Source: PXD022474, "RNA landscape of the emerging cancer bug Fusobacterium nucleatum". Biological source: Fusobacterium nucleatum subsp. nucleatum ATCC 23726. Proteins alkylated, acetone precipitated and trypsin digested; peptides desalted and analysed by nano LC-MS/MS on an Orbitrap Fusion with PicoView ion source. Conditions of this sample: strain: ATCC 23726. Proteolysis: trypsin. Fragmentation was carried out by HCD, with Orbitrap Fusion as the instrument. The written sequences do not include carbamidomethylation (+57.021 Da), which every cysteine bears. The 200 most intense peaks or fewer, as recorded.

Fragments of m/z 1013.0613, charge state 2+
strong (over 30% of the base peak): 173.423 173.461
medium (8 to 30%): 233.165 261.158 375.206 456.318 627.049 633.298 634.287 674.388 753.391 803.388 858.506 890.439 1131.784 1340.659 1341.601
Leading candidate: FLNYNTLSTLALAM(ox)PVLK
Assignment confidence: 0.90
Mods: oxidation on M14; Formula: C94H153N21O26S; Theoretical neutral mass: 2024.1016 Da; Precursor mass error: +3.2 ppm; Cleavages seen: 5 of 17; Source protein: Heavy metal translocating P-type ATPase (HMPREF0397_1123, D5RD38); Species: Fusobacterium nucleatum; Observed mass: 2024.108 Da; Order not fixed by the main ion series: F1-L2, Y4-L10, A11-L12, A13-M14, P15-K18
Annotation:
m/z 233.165: a2+
m/z 261.158: b2+
m/z 375.206: b3+
m/z 456.318: y4+
m/z 634.287: b5-H2O+
m/z 674.388: y6+
m/z 858.506: y8+